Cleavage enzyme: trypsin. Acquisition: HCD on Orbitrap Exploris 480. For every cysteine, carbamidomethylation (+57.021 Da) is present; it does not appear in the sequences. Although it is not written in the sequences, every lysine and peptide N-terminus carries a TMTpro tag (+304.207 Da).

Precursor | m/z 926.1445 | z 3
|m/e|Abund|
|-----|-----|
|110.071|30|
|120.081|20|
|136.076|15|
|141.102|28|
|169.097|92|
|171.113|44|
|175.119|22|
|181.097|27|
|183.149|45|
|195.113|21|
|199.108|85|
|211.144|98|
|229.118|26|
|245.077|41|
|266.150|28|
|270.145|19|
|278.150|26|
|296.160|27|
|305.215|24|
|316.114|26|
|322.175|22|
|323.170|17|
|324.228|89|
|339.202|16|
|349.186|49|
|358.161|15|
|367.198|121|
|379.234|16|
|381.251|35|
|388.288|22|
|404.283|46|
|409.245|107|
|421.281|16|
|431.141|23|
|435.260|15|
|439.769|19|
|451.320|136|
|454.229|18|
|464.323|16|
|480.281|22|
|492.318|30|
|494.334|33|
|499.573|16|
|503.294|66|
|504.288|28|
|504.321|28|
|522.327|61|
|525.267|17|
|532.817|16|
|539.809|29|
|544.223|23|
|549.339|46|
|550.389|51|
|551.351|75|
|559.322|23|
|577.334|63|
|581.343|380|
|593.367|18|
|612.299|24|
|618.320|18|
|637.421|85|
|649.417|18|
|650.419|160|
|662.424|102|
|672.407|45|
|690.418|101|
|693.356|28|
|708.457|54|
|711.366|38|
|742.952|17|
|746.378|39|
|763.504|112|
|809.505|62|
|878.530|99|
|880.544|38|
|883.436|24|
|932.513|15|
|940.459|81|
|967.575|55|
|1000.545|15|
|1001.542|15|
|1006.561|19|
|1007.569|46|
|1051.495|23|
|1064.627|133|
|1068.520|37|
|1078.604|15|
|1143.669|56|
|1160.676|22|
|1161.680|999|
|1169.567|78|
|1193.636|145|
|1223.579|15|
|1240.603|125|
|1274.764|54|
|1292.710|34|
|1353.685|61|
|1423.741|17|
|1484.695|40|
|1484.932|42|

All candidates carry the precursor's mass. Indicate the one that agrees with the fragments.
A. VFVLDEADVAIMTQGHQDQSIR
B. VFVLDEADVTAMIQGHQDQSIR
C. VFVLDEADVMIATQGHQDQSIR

VFVLDEADVMIATQGHQDQSIR, option C. Count of matched b and y ions: 17 for A, 16 for B and 20 for C.

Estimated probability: 0.99
Peak assignments:
175.119 → y(1)
503.294 → y(4)
618.320 → y(5)
746.378 → y(6)
883.436 → y(7)
940.459 → y(8)
1068.520 → y(9)
1169.567 → y(10)
1240.603 → y(11)
1353.685 → y(12)
404.283 → b(1)
551.351 → b(2)
650.419 → b(3)
763.504 → b(4)
878.530 → b(5)
1007.569 → b(6)
1078.604 → b(7)
1193.636 → b(8)
1292.710 → b(9)
1423.741 → b(10)
1051.495 → y(9)-NH3
1223.579 → y(11)-NH3
316.114 → int(DEA)
358.161 → int(LDE)
431.141 → int(DEAD)
110.071 → immonium H
120.081 → immonium F
305.215 → whole tag